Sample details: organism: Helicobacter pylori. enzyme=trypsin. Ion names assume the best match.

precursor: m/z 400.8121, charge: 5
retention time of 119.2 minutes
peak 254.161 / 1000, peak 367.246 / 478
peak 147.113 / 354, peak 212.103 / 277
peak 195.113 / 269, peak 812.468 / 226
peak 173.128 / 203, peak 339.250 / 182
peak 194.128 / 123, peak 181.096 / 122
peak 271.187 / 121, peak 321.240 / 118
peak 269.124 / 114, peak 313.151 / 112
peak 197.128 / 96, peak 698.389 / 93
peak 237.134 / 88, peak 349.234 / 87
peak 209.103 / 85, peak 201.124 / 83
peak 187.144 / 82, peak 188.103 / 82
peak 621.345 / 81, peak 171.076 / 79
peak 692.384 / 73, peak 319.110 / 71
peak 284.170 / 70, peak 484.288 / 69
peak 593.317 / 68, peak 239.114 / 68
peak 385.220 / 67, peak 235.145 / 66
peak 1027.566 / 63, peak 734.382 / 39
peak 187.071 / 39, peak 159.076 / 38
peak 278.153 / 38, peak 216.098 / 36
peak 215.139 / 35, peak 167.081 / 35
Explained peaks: y1 +K 147.113 | y2 +H 284.170 | y3 +T 385.220 | y4 +V 484.288 | y5 +H 621.345 | y6 +A 692.384 | b4 593.317 | b2-NH3 269.124
Proposed peptide: ERLH(+57.02)DTIGESLAHVTHK
Confidence: about even, 50%
Could also be: (+57.02)-ERLHDTIGESLAHVTHK [less likely, 20%]; E(+57.02)RLHDTIGESLAHVTHK [less likely, 10%]